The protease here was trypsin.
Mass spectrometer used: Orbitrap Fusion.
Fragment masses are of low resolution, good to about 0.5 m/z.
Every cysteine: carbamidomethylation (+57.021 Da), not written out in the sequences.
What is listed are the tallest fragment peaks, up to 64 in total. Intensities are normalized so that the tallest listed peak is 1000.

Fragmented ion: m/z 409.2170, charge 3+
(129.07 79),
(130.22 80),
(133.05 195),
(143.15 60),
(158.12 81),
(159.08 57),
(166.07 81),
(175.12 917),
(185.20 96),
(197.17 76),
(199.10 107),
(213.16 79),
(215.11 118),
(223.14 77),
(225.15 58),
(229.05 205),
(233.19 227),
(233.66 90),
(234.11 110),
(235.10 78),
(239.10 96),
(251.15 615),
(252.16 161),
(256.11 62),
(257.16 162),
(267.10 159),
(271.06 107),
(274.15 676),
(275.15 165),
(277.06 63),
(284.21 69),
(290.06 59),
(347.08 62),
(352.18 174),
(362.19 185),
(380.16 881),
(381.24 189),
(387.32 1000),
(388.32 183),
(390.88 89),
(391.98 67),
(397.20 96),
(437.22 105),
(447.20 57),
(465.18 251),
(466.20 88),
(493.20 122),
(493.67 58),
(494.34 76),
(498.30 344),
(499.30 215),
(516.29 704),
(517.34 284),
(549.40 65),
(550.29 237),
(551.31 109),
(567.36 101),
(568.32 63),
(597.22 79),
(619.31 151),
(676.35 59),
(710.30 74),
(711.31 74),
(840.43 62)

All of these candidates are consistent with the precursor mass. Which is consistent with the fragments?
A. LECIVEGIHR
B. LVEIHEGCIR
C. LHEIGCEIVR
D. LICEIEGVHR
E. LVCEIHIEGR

LHEIGCEIVR, candidate C.

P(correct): 0.99
Labelled peaks: 158.12: y1-NH3, 175.12: y1, 223.14: a2, 233.19: b2-H2O, 251.15: b2, 256.11: y2-H2O, 257.16: y2-NH3, 274.15: y2, 352.18: a3, 362.19: b3-H2O, 380.16: b3, 381.24: b3 13C, 387.32: y3, 388.32: y3 13C, 493.20: b4, 498.30: y4-H2O, 516.29: y4, 517.34: y4 13C, 550.29: b5, 551.31: b5 13C, 676.35: y5, 710.30: b6